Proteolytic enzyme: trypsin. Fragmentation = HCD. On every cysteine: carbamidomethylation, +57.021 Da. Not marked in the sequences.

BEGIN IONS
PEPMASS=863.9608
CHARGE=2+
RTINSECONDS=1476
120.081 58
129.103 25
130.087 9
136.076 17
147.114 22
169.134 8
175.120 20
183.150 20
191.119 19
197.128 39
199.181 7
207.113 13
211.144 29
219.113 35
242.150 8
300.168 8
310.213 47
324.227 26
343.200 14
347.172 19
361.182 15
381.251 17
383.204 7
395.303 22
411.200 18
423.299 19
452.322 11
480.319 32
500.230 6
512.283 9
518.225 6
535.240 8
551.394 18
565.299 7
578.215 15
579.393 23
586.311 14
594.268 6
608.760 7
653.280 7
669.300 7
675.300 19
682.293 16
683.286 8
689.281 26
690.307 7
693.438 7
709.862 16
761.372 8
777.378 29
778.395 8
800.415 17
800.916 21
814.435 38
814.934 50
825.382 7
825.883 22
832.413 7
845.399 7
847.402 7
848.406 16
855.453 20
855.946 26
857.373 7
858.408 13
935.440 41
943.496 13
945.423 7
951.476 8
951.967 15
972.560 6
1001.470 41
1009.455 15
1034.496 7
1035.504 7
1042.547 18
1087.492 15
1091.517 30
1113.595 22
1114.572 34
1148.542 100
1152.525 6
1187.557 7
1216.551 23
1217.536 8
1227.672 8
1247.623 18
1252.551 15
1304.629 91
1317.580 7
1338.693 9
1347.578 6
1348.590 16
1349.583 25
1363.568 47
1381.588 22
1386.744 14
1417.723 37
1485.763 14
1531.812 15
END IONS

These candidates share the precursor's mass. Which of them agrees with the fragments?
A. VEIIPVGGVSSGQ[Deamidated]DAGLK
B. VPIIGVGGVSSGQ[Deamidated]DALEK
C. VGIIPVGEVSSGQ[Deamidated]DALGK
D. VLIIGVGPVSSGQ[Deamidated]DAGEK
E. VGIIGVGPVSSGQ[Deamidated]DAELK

Final answer: B, VPIIGVGGVSSGQ[Deamidated]DALEK. Count the b and y ions that match: 2 for A, 18 for B, 7 for C, 2 for D and 8 for E.

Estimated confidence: firm
Interpreted peaks: 129.10 y1-H2O, 130.09 y1-NH3, 147.11 y1, 169.13 a2, 197.13 b2, 310.21 b3, 324.23 PII internal, 381.25 PIIG internal, 395.30 a4, 423.30 b4, 452.32 a5, 480.32 b5, 551.39 a6, 579.39 b6, 693.44 b8, 761.37 y7, 814.44 y17 2+, 814.93 y17 2+ iso1, 848.41 y8, 855.45 p-NH3 2+, 935.44 y9, 1034.50 y10, 1035.50 y10 iso1, 1091.52 y11, 1148.54 y12, 1247.62 y13, 1304.63 y14, 1338.69 b15, 1417.72 y15